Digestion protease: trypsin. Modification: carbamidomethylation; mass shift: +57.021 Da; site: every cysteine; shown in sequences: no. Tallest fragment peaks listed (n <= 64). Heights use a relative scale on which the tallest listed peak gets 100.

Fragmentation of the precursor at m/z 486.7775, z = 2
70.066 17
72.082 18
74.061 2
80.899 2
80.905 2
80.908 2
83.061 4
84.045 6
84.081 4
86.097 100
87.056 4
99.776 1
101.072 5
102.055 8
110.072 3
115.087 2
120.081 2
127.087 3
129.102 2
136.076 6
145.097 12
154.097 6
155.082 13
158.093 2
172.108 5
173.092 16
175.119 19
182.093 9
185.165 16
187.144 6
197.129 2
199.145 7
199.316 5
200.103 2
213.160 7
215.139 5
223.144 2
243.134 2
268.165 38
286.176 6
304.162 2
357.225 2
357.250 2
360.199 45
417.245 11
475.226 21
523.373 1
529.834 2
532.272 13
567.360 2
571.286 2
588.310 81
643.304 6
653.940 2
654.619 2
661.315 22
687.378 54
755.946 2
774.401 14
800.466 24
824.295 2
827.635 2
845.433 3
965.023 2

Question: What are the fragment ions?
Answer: y1 at 175.119, y3 at 360.199, y4 at 475.226, y5 at 588.310, y6 at 687.378, y7 at 800.466, b2 at 173.092, b3 at 286.176, y1-17 at 158.093, y5-17 at 571.286, b2-18 at 155.082, b3-18 at 268.165, a2 at 145.097, int(LV-28) at 185.165, int(TL-28) at 187.144, int(TL-18) at 197.129, int(LV) at 213.160, int(TL) at 215.139, Imm-V at 72.082, Imm-T at 74.061, Imm-Q-17 at 84.045, Imm-L/I at 86.097, Imm-Q at 101.072

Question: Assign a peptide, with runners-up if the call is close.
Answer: ATLVLDGQR
ID confidence: very high, 99%
Likely interfering peptide: QALEDLER (2+, m/z 487.25): b2 at 200.103, y2 at 304.162, y3 at 417.245, y4 at 532.272, y5 at 661.315, y6 at 774.401, y7 at 845.433